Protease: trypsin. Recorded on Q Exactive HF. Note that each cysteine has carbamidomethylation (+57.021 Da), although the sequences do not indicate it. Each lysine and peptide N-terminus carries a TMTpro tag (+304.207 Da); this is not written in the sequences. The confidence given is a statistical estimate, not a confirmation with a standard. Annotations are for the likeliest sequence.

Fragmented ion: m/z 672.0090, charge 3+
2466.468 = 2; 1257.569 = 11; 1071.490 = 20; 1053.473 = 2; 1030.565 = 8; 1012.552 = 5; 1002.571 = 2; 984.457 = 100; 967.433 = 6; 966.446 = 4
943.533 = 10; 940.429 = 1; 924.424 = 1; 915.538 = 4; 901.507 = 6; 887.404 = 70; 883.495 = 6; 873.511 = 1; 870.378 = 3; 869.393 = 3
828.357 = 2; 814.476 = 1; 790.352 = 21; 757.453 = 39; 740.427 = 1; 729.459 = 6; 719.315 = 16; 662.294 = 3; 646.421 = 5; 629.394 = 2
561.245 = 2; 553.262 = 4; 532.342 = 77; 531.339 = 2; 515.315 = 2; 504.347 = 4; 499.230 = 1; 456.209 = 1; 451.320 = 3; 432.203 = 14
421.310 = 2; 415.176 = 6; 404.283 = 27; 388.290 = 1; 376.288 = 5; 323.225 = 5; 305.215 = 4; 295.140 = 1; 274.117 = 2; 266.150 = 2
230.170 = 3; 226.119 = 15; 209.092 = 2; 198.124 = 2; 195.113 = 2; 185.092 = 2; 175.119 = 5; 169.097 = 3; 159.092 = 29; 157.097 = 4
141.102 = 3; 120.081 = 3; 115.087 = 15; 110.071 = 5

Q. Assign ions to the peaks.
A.
int. PA-28	141.102
int. SP-28	157.097
immonium W	159.092
int. PA	169.097
y1	175.119
int. SP	185.092
int. PP	195.113
int. QP-28	198.124
int. QP	226.119
int. PPA	266.150
int. WS	274.117
whole tag	305.215
a1	376.288
b1	404.283
y3-17	415.176
y3	432.203
int. PAGTE	456.209
int. PQWS	499.230
a2	504.347
b2-17	515.315
b2	532.342
int. PPAGTE	553.262
y4	561.245
b3	629.394
y5	662.294
y6	719.315
a4	729.459
b4-17	740.427
b4	757.453
y7	790.352
y8-18	869.393
y8-17	870.378
y8	887.404
a5	915.538
b5	943.533
y9-18	966.446
y9-17	967.433
y9	984.457
a6	1002.571
b6-18	1012.552
b6	1030.565
y10-18	1053.473
y10	1071.490
y11	1257.569

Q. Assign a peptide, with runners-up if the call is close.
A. VQPQWSPPAGTEPCR
ID confidence: firm, 99%

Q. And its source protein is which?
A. Cysteine--tRNA ligase, cytoplasmic (Cars1, A6HYC6), residues 97 to 111; number of other genes with the same peptide: 2.